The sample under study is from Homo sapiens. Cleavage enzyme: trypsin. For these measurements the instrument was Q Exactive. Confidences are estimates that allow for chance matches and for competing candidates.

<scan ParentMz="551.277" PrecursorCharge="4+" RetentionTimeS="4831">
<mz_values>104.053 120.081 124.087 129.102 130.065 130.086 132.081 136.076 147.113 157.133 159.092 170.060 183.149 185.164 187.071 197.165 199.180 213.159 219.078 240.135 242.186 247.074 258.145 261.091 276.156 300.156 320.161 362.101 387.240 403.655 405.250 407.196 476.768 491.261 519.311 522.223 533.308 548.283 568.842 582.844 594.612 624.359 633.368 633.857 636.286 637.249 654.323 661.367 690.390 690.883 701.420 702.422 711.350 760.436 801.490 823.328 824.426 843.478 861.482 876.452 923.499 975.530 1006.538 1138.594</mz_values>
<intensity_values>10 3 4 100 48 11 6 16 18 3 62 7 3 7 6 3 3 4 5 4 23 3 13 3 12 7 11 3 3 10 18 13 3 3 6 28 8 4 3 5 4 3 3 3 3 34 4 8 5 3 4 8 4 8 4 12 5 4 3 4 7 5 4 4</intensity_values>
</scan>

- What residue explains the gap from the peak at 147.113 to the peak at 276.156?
  Subtraction gives 129.043, which matches the residue mass of glutamate (E) (129.043).

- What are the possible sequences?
  LKYPIEHGIITNWDDMEK - 99%

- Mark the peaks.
  104.053 Imm-M | 129.102 y1-H2O | 130.086 y1-NH3 | 136.076 Imm-Y | 147.113 y1 | 159.092 Imm-W | 219.078 int(DM-CO) | 242.186 b2 | 247.074 int(DM) | 258.145 y2-H2O | 261.091 int(ME) | 276.156 y2 | 362.101 int(DDM) | 387.240 b3-H2O | 403.655 y6-NH3++ | 405.250 b3 | 407.196 y3 | 522.223 y4 | 582.844 b10++ | 624.359 b11-H2O++ | 633.368 b11++ | 637.249 y5 | 690.390 b12++ | 823.328 y6

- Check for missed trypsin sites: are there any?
  1 (after K2).